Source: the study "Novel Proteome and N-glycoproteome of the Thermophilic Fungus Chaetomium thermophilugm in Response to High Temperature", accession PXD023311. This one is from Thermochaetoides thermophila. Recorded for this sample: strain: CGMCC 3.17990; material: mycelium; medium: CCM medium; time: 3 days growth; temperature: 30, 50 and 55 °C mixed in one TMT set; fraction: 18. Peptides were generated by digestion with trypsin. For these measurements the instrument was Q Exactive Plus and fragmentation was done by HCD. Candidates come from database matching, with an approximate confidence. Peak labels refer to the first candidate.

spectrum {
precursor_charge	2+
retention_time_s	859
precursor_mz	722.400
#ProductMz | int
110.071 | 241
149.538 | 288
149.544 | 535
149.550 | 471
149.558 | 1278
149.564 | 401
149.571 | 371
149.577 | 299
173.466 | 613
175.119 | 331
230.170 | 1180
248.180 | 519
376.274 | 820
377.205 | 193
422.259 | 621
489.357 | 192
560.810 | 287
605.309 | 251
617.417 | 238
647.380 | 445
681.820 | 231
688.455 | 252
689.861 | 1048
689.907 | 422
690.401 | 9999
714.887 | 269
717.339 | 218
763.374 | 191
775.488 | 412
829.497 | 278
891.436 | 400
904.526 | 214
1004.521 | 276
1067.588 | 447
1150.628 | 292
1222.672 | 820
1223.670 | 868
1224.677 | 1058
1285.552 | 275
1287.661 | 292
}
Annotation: [(376.274, "y1 +K[+229.1629]"), (489.357, "y2 +I"), (617.417, "y3 +Q"), (688.455, "y4 +A"), (775.488, "y5 +S"), (904.526, "y6 +E"), (1067.588, "y7 +Y"), (377.205, "b1 +[+229.1629]-M[+15.9949]"), (605.309, "b3-64"), (891.436, "b6-64"), (1004.521, "b7-64"), (690.401, "precursor-64^2"), (230.170, "cleaved tag")]
Proposed peptides:
1) [+229.1629]-M[+15.9949]YESAQIK[+229.1629]: fairly confident
Modified residues: a TMT 6/10/11-plex tag on the N-terminus, oxidation on M1 and a TMT 6/10/11-plex tag on K8 | Calculated monoisotopic mass: 1442.7845 Da | Backbone bonds with an ion: 7 of 7 | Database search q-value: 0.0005 | Protein: Non-specific serine/threonine protein kinase (CTHT_0029300, G0S842) | Location: 2790-2797 | Protein's organism: Chaetomium thermophilum | Neutral mass: 1442.785 Da | Residues whose order the peaks leave open: none